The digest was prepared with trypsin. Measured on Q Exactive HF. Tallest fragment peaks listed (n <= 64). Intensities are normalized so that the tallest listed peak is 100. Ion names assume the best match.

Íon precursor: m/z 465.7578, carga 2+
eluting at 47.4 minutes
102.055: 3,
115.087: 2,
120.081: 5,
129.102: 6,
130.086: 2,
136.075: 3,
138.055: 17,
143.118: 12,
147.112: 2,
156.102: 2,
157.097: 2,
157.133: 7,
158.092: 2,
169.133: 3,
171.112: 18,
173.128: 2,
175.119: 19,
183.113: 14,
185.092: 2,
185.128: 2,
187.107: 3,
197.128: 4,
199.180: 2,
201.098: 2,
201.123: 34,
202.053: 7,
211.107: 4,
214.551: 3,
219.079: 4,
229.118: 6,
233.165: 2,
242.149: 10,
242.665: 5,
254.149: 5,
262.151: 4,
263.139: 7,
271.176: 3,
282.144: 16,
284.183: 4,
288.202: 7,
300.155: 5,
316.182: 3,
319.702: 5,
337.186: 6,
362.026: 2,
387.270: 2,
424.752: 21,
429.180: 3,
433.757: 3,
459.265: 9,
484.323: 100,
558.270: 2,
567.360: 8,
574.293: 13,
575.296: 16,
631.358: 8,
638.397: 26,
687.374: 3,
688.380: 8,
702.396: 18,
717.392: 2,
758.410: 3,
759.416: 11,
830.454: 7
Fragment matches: 102.055 = a1; 143.118 = int. VA-CO; 158.092 = y1-NH3; 169.133 = int. PV-CO; 171.112 = int. VA; 175.119 = y1; 197.128 = int. PV; 201.123 = a2; 211.107 = b2-H2O; 219.079 = int. AM[Oxidation]; 229.118 = b2; 242.665 = y4++; 271.176 = y2-NH3; 282.144 = b3-H2O; 284.183 = y5-CH4SO++; 288.202 = y2; 300.155 = b3; 316.182 = y5++; 387.270 = y3; 429.180 = b4-H2O; 433.757 = parent-CH4SO++; 484.323 = y4; 567.360 = y5-CH4SO; 631.358 = y5; 638.397 = y6-CH4SO; 702.396 = y6
Likeliest peptide: EVAM[Oxidation]PVLR, very strong, 99%
Modified residues: oxidation on M4
Molecular formula: C40H71N11O12S
Theoretical neutral mass: 929.5004 Da
Mass error: +0.7 ppm
Bond coverage: 6 of 7
Order not shown by the fragments: E1-V2